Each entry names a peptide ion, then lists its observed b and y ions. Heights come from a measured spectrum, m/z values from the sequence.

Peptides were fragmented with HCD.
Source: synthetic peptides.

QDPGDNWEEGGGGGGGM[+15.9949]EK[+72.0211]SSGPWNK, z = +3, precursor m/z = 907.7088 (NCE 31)
<pre>
775.373 = 9999 y7
261.156 = 6616 y2
544.288 = 5873 y4
601.309 = 4228 y5
688.341 = 3327 y6
147.113 = 2851 y1
975.489 = 2717 y8
942.359 = 2527 b8
627.237 = 2069 b6
1104.532 = 1672 y9
813.316 = 1605 b7
244.093 = 1366 b2
768.841 = 1262 y15^2+
890.384 = 1027 y18^2+
1308.589 = 825 y11
447.235 = 685 y3
513.194 = 580 b5
1479.653 = 565 y14
683.309 = 387 y12^2+
1650.718 = 332 y17
973.877 = 301 b19^2+
1422.632 = 260 y13
1470.552 = 231 b16
1089.419 = 226 b22^2+
1071.401 = 197 b9
1185.444 = 188 b11
1230.985 = 135 b24^2+
1536.675 = 125 y15
1365.610 = 62 y12
</pre>

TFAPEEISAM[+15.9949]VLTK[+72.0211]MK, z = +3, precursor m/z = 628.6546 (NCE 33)
<pre>
249.123 = 9999 b2
579.317 = 8232 y4
692.401 = 6699 y5
791.470 = 3781 y6
478.269 = 3681 y3
147.113 = 3642 y1
1096.574 = 3300 y9
938.505 = 2047 y7
546.256 = 1897 b5
675.298 = 1831 b6
278.153 = 1562 y2
320.160 = 1276 b3
</pre>

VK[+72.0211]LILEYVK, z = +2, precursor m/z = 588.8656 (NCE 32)
<pre>
877.539 = 9999 y7
300.192 = 7939 b2
147.113 = 5302 y1
651.371 = 4138 y5
764.455 = 3806 y6
413.276 = 2230 b3
409.245 = 1950 y3
1077.655 = 1493 y8
538.287 = 1330 y4
246.181 = 1189 y2
539.331 = 1140 y8^2+
768.487 = 244 b6
931.550 = 171 b7
639.444 = 155 b5
326.189 = 84 y5^2+
382.731 = 76 y6^2+
466.279 = 29 b7^2+
</pre>

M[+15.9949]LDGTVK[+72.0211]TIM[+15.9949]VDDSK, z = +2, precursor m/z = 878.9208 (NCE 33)
<pre>
147.113 = 9999 y1
1124.550 = 9989 y9
924.434 = 9115 y8
261.127 = 8827 b2
234.145 = 6362 y2
710.303 = 6293 y6
464.199 = 5766 y4
563.267 = 5283 y5
823.387 = 4057 y7
1381.688 = 3735 y12
376.154 = 3684 b3
1223.619 = 2983 y10
349.172 = 2768 y3
1496.715 = 1905 y13
</pre>

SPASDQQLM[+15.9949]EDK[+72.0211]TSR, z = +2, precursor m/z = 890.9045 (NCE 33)
<pre>
175.119 = 9999 y1
363.199 = 2534 y3
1218.494 = 1335 b11
262.151 = 1250 y2
563.315 = 693 y4
185.092 = 500 b2
763.344 = 402 y12^2+
760.333 = 351 b13^2+
256.129 = 331 b3
</pre>

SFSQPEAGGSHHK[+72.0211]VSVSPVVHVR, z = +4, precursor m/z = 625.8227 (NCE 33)
<pre>
706.436 = 9999 y6
235.108 = 8979 b2
912.995 = 7333 y17^2+
979.568 = 6899 y9
793.468 = 6879 y7
1026.043 = 6083 y19^2+
175.119 = 4475 y1
510.315 = 4331 y4
684.364 = 4309 y19^3+
1078.637 = 4209 y10
353.722 = 3979 y6^2+
411.246 = 3210 y3
977.516 = 3017 y18^2+
877.476 = 2673 y16^2+
397.238 = 2438 y7^2+
1278.753 = 1964 y11
609.383 = 1782 y5
322.140 = 1660 b3
892.536 = 1477 y8
708.410 = 1427 y12^2+
664.325 = 1231 b19^3+
274.187 = 887 y2
848.966 = 875 y15^2+
490.288 = 863 y9^2+
1415.812 = 734 y12
206.127 = 684 y3^2+
255.661 = 632 y4^2+
776.939 = 622 y13^2+
450.198 = 586 b4
804.874 = 427 b15^2+
652.013 = 339 y18^3+
</pre>

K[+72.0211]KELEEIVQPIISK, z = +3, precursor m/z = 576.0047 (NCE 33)
<pre>
557.366 = 9999 y5
829.430 = 9291 b6
942.514 = 5502 b7
347.229 = 3440 y3
784.493 = 3340 y7
234.145 = 2644 y2
700.388 = 2527 b5
571.345 = 1758 b4
685.424 = 1752 y6
147.113 = 1261 y1
458.261 = 1142 b3
1041.583 = 896 b8
329.218 = 775 b2
460.313 = 736 y4
897.577 = 564 y8
415.219 = 546 b6^2+
279.186 = 534 y5^2+
350.697 = 308 b5^2+
1026.619 = 191 y9
471.761 = 180 b7^2+
1169.641 = 175 b9
</pre>

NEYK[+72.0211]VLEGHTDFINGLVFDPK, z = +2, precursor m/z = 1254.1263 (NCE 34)
<pre>
244.166 = 9999 y2
607.272 = 2245 b4
407.156 = 2042 b3
147.113 = 1820 y1
244.093 = 1792 b2
605.329 = 845 y5
359.193 = 609 y3
</pre>

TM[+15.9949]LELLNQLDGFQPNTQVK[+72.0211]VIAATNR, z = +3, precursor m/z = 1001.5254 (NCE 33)
<pre>
1483.823 = 9999 y13
944.552 = 9643 y8
532.284 = 7548 y5
645.368 = 7162 y6
744.436 = 6210 y7
1043.621 = 5722 y9
461.247 = 3874 y4
491.217 = 3388 b4
249.090 = 2861 b2
604.301 = 2710 b5
1171.679 = 2607 y10
390.210 = 2566 y3
1272.727 = 2127 y11
742.415 = 1936 y13^2+
362.174 = 1877 b3
717.385 = 1806 b6
175.119 = 1637 y1
959.487 = 1503 b8
1386.770 = 1160 y12
289.162 = 954 y2
1611.881 = 707 y14
831.428 = 647 b7
1072.571 = 623 b9
1519.746 = 492 b13
1244.619 = 446 b11
1391.688 = 445 b12
1187.598 = 331 b10
806.444 = 284 y14^2+
1143.595 = 156 y20^2+
1179.604 = 153 b20^2+
472.780 = 107 y8^2+
</pre>

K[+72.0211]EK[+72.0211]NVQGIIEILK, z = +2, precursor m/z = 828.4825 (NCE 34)
<pre>
530.282 = 9999 b3
330.166 = 7563 b2
1126.683 = 7016 y10
785.513 = 6567 y7
1326.799 = 6367 y11
913.572 = 5898 y8
260.197 = 5170 y2
502.324 = 5161 y4
615.408 = 4777 y5
1012.640 = 4365 y9
743.393 = 4235 b5
147.113 = 3488 y1
644.325 = 3396 b4
373.281 = 3249 y3
464.740 = 2064 b7^2+
928.473 = 2040 b7
1455.842 = 1993 y12
1041.557 = 1799 b8
728.492 = 843 y6
521.282 = 746 b8^2+
871.452 = 690 b6
663.903 = 554 y11^2+
1283.684 = 537 b10
436.230 = 458 b6^2+
</pre>

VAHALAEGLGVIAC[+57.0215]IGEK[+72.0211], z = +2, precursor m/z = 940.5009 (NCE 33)
<pre>
308.172 = 9999 b3
379.209 = 7895 b4
110.071 = 4079 immonium H
492.293 = 3945 b5
563.330 = 3635 b6
171.113 = 188 b2
</pre>

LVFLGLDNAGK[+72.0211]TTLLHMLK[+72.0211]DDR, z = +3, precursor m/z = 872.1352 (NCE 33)
<pre>
986.472 = 9999 y7
986.494 = 9999 y16^2+
213.160 = 9906 b2
1071.547 = 7167 y18^2+
1414.736 = 5141 y11
290.146 = 5048 y2
360.228 = 5034 b3
1099.556 = 4807 y8
849.413 = 4531 y6
1313.688 = 3696 y10
836.440 = 3532 y13^2+
175.119 = 3047 y1
718.373 = 2878 y5
1212.641 = 2607 y9
928.980 = 2546 y15^2+
871.959 = 2152 y14^2+
1128.089 = 2057 y19^2+
405.173 = 2007 y3
1671.873 = 1916 y13
1043.036 = 1888 y17^2+
605.289 = 1819 y4
1201.623 = 1752 y20^2+
707.872 = 1178 y11^2+
1614.852 = 779 y12
807.930 = 768 y12^2+
530.334 = 544 b5
493.740 = 531 y7^2+
1742.911 = 422 y14
473.312 = 373 b4
657.348 = 329 y10^2+
</pre>